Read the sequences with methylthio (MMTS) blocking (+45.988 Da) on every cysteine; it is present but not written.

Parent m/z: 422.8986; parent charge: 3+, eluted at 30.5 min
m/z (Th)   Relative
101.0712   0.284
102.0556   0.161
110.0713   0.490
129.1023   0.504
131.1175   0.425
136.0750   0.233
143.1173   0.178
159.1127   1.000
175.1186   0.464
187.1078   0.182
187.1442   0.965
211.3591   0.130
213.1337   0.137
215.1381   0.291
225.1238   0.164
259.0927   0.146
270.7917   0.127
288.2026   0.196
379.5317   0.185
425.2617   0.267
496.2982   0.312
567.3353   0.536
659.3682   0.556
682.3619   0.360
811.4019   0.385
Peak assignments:
| m/z | ion |
|---|---|
| 175.1186 | y1 +R |
| 288.2026 | y2 +L |
| 425.2617 | y3 +H |
| 213.1337 | y3^2 |
| 496.2982 | y4 +A |
| 567.3353 | y5 +A |
| 682.3619 | y6 +D |
| 811.4019 | y7 +E |
| 225.1238 | b2-NH3 |
| 101.0712 | immonium Q |
| 102.0556 | immonium E |
| 110.0713 | immonium H |
Suggested sequence: IQTLEDAAHLR (99%)
Formula: C54H91N17O18
Monoisotopic mass: 1265.6728 Da
Bond coverage: 7 of 10
From protein: LOW QUALITY PROTEIN: titin (LOC103524768, A0A3Q0IN52)
Residues: 3236-3246
Residues the ladder does not order: I1-L4

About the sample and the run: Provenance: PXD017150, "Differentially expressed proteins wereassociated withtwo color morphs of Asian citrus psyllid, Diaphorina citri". Sample source (organism): Diaphorina citri. The digesting enzyme was trypsin. Tandem mass spectra were obtained on Q Exactive.